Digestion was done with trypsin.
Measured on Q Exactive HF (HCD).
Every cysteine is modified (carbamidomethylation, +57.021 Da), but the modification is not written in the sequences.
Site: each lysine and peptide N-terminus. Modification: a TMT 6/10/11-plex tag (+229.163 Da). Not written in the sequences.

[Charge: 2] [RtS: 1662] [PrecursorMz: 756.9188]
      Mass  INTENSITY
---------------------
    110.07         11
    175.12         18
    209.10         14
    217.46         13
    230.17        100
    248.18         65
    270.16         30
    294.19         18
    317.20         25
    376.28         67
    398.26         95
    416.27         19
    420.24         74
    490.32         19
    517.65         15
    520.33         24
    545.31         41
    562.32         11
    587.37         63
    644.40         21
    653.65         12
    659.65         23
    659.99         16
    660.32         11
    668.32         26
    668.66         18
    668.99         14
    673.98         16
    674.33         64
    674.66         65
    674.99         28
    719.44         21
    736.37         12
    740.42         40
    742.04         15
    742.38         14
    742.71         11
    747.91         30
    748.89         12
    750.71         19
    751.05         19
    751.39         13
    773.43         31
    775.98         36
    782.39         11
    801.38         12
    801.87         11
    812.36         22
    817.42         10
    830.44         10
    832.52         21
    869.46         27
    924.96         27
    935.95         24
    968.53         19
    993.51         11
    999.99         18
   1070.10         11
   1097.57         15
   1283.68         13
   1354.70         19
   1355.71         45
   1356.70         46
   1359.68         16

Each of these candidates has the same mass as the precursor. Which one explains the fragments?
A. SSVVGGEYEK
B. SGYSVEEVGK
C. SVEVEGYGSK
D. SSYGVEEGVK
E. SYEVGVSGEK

C. Matches (b and y ions) = 2 for A, 2 for B, 12 for C, 2 for D and 2 for E.

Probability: 0.99
Explained peaks:
mz,ion
376.28,y1
520.33,y3
740.42,y5
869.46,y6
968.53,y7
1097.57,y8
317.20,b1
416.27,b2
545.31,b3
773.43,b5
830.44,b6
993.51,b7
398.26,b2-H2O
747.91,prec-H2O²⁺
230.17,whole tag